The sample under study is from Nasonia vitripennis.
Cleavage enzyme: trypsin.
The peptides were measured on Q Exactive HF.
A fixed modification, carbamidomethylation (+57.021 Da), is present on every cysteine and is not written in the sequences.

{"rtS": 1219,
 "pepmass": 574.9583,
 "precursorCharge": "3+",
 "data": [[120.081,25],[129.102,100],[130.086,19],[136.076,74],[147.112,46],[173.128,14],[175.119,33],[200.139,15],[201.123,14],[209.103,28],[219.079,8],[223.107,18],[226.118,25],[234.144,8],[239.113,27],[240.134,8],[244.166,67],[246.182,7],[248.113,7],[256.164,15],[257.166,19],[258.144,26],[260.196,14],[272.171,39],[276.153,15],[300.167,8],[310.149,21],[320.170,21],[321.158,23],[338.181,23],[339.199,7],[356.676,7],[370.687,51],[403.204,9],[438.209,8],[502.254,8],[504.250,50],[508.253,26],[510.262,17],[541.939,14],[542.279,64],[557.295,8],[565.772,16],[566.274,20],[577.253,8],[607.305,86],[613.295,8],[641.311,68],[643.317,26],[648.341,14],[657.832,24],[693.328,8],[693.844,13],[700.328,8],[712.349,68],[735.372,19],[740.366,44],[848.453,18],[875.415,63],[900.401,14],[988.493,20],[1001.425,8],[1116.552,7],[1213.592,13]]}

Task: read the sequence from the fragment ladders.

For the precursor at m/z 574.9583 in charge state 3+, the neutral mass is 1721.853 Da.

y fragments, read from the C-terminus, starting with one water and one proton (19.018):
y1 175.119: +156.101 = R
y3 403.204: +228.085 = possibly M + P, or N + N
y4 504.250: +101.046 = T
y5 641.311: +137.061 = H
y6 712.349: +71.038 = A
y7 875.415: +163.066 = Y
y8 988.493: +113.078 = L/I
y 1116.552: +128.059 = possibly Q, or A + G
y 1213.592: +97.040 = P
MH+ exceeds the last y ion by 509.27, corresponding to an unresolved gap

b fragments, read from the N-terminus, starting with one proton (1.007):
b2 201.123: +200.116 = possibly L/I + S, or T + V
b3 338.181: +137.058 = H
b5 510.262: +172.081 = possibly A + T
b 735.372: +225.110 = possibly P + Q
b 848.453: +113.081 = L/I

Putting the steps together: [200.116]H[172.081]P[128.059]LYAHT[228.085]R. This is not a full sequence. Leu and Ile weigh the same, so both are written L.

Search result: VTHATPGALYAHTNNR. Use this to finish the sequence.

200.116 Da is VT, whose residues add up to 200.116.
172.081 Da is AT, whose residues add up to 172.085.
128.059 Da is GA, whose residues add up to 128.059.
228.085 Da is NN, whose residues add up to 228.086.
Its calculated mass is 1721.860 Da, and the precursor gives 1721.853.

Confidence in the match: 0.99
Fragment assignments:
y11++ 607.31
immonium Y 136.08
y6 712.35
y5 641.31
y7 875.42
y4 504.25
y1 175.12
int. HA 209.10
int. TH 239.11
y14+++ 508.25
int. PGA 226.12
y12++ 657.83
b3 338.18
y5++ 321.16
int. THA 310.15
b3-H2O 320.17
y8 988.49
b8 735.37
b9 848.45
b5 510.26
y15+++ 541.94
a2 173.13
b2 201.12
y11 1213.59
y3 403.20
y7++ 438.21
int. PGAL 339.20
y10 1116.55
y6++ 356.68